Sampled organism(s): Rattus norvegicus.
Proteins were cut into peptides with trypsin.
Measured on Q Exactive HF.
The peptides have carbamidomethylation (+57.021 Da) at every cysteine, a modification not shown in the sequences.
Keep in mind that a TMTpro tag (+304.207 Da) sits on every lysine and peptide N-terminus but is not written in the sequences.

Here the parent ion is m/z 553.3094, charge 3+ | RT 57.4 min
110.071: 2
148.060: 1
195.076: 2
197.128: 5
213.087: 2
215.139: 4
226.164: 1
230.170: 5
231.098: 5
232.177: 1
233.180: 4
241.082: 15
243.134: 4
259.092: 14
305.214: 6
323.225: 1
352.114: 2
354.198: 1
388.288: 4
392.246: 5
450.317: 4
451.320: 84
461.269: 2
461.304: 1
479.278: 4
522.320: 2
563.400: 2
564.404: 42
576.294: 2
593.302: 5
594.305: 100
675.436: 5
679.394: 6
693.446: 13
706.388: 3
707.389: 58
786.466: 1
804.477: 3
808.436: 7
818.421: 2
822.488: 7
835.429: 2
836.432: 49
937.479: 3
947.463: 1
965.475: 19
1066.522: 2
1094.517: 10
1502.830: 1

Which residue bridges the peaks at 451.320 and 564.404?
They sit 113.084 apart, and that matches leucine or isoleucine (L/I) (residue mass 113.084).

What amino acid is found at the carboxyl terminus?
Lysine, i.e. K.

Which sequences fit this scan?
SSDLEEELK
Confidence in the match: confident

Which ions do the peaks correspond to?
451.320 y1; 226.164 y1++; 564.404 y2; 693.446 y3; 822.488 y4; 392.246 b1; 479.278 b2; 594.305 b3; 707.389 b4; 836.432 b5; 965.475 b6; 1094.517 b7; 675.436 y3-H2O; 804.477 y4-H2O; 461.269 b2-H2O; 576.294 b3-H2O; 818.421 b5-H2O; 947.463 b6-H2O; 679.394 a4; 808.436 a5; 937.479 a6; 1066.522 a7; 215.139 internal-LE-CO; 231.098 internal-EE-CO; 241.082 internal-EE-H2O; 243.134 internal-LE; 259.092 internal-EE; 305.214 cleaved tag

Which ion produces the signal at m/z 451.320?
That peak, m/z 451.320, is y1: the last residue (K), charge 1+.

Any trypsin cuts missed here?
Zero missed sites.

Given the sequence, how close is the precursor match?
That is an error of -0.2 ppm, since the calculated m/z is 553.3095.

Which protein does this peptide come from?
Tropomyosin alpha-4 chain (Tpm4, P09495), residues 154 to 162.